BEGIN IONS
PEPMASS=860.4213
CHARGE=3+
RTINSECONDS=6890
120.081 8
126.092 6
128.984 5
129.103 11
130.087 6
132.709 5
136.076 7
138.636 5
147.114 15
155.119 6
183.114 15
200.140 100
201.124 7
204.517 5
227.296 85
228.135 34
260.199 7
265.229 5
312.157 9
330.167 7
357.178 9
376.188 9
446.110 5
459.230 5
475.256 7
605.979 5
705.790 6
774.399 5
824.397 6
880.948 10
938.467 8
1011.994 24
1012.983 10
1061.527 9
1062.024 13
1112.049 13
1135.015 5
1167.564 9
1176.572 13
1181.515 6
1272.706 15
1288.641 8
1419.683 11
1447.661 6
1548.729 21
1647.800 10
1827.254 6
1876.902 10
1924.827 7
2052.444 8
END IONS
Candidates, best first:
1. NIETVFDLVEMEDEERQELLK [0.99]
Modified residues: none; Calculated monoisotopic mass: 2578.2472 Da; Mass error: -2.0 ppm; Intensity explained: 62%; Neutral mass: 2578.242 Da; Stretches of unproven order: N1-I2, F6-D7, E12-L19
Ions assigned: 147.114 [y1]; 260.199 [y2]; 1288.641 [y10]; 1419.683 [y11]; 1548.729 [y12]; 1647.800 [y13]; 824.397 [y13^2+]; 880.948 [y14^2+]; 1011.994 [y16^2+]; 1061.527 [y17^2+]; 1112.049 [y18^2+]; 1176.572 [y19^2+]; 228.135 [b2]; 357.178 [b3]; 129.103 [y1-H2O]; 130.087 [y1-NH3]; 1167.564 [y19-H2O^2+]; 200.140 [a2]; 183.114 [internal-TV-H2O]; 201.124 [internal-TV]; 312.157 [internal-ETV-H2O]; 330.167 [internal-ETV]; 376.188 [internal-FDL]; 475.256 [internal-VFDL]; 120.081 [F immonium]; 1062.024 [y17^2+ isotope]

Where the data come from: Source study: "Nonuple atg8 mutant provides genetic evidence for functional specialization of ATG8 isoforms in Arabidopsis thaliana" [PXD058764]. Sampled organism(s): Arabidopsis thaliana. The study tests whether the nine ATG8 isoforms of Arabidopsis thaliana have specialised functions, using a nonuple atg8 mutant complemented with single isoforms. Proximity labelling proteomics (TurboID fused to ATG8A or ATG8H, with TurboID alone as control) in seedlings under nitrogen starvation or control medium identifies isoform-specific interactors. The sample: strain: Col-0; material: seedlings, 7-day-old; extract: streptavidin pull-down of biotinylated proteins, on-bead trypsin digest. Protease for the digest: trypsin. Spectra were recorded on Orbitrap Exploris 480 using HCD fragmentation.